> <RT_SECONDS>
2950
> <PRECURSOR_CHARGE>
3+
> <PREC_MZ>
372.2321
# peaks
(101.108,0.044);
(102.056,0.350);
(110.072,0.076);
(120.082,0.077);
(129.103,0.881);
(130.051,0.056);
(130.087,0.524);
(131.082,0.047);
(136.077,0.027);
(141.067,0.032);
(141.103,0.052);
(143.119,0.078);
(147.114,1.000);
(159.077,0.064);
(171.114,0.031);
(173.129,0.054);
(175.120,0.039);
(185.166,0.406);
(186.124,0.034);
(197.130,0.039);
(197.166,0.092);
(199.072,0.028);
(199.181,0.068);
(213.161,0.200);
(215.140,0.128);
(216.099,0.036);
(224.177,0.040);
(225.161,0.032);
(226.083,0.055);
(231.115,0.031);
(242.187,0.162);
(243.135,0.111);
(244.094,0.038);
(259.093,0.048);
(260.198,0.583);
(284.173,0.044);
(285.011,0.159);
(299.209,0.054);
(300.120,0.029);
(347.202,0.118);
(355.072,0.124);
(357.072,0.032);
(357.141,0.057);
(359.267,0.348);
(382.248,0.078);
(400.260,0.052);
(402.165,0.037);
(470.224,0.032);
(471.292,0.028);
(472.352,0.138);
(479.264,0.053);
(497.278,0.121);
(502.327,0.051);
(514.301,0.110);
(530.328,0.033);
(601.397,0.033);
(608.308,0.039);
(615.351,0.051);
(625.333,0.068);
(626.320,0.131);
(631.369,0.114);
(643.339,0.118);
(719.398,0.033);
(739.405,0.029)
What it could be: {"KLGTNELVIK": "90%"}
Modifications: none; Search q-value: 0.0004; Protein match: Succinate--CoA ligase [ADP-forming] subunit beta, mitochondrial (LSC2, A0A1D8PTB5); Measured neutral mass: 1113.674 Da; Residues the ladder does not order: K1-L2
Assigned peaks: a1 = 101.108, imm. E = 102.056, y1-H2O = 129.103, y1-NH3 = 130.087, int. GT-CO = 131.082, int. GT-H2O = 141.067, b3-H2O^2+ = 141.103, int. LG-CO = 143.119, y1 = 147.114, int. GT = 159.077, int. LG = 171.114, int. LV-CO = 185.166, int. LV = 213.161, int. EL-CO = 215.140, int. TN = 216.099, b2-H2O = 224.177, b2-NH3 = 225.161, int. NE-H2O = 226.083, b2 = 242.187, int. EL = 243.135, int. NE = 244.094, y2 = 260.198, b3 = 299.209, y3 = 359.267, b4-H2O = 382.248, b4 = 400.260, int. GTNE = 402.165, y4 = 472.352, b5-NH3 = 497.278, b5 = 514.301, y5 = 601.397, a6 = 615.351, b6-H2O = 625.333, b6-NH3 = 626.320, b6 = 643.339, b7-NH3 = 739.405

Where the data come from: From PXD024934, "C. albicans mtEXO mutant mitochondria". Species: Candida albicans. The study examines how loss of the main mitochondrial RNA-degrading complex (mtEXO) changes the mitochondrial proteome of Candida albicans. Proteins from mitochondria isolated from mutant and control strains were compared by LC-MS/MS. Sample details: material: isolated mitochondria; extract: FASP trypsin digest. Digestion protease: trypsin. The mass spectrometer used was LTQ Orbitrap Elite, with HCD as the fragmentation method.